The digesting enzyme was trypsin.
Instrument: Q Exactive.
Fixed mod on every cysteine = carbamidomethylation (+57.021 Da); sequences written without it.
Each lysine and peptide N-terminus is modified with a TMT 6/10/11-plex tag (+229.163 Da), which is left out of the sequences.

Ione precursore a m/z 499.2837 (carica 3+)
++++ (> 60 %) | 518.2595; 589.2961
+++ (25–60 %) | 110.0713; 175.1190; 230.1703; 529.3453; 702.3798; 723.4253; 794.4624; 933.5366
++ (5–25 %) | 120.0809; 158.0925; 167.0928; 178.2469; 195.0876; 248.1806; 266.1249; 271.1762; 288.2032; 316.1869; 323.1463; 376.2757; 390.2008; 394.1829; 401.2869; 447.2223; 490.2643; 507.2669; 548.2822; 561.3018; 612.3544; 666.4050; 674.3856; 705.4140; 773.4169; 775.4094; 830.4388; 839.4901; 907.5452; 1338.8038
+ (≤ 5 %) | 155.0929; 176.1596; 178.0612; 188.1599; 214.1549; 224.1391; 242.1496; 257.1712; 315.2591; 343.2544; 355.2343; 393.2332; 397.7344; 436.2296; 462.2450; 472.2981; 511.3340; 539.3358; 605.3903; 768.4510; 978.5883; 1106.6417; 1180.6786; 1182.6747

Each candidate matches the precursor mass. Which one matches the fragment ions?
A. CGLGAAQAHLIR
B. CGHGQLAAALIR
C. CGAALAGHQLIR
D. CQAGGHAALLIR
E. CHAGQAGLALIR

CGAALAGHQLIR, option C.

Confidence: high, 99%
Peak labels: 110.07 [immonium H] | 158.09 [y(1)-NH3] | 167.09 [GH-CO internal] | 175.12 [y(1)] | 195.09 [GH internal] | 214.15 [QL-CO internal] | 230.17 [whole tag] | 242.15 [QL internal] | 266.12 [HQ internal] | 271.18 [y(2)-NH3] | 288.20 [y(2)] | 323.15 [GHQ internal] | 355.23 [QLI internal] | 390.20 [b(1)] | 394.18 [AGHQ internal] | 397.73 [y(7)(2+)] | 401.29 [y(3)] | 436.23 [GHQL internal] | 447.22 [b(2)] | 490.26 [a(3)] | 511.33 [y(4)-H2O] | 518.26 [b(3)] | 529.35 [y(4)] | 548.28 [b(9)(2+)] | 561.30 [a(4)] | 589.30 [b(4)] | 666.41 [y(5)] | 674.39 [a(5)] | 702.38 [b(5)] | 723.43 [y(6)] | 773.42 [b(6)] | 794.46 [y(7)] | 830.44 [b(7)] | 907.55 [y(8)] | 978.59 [y(9)] | 1106.64 [y(11)]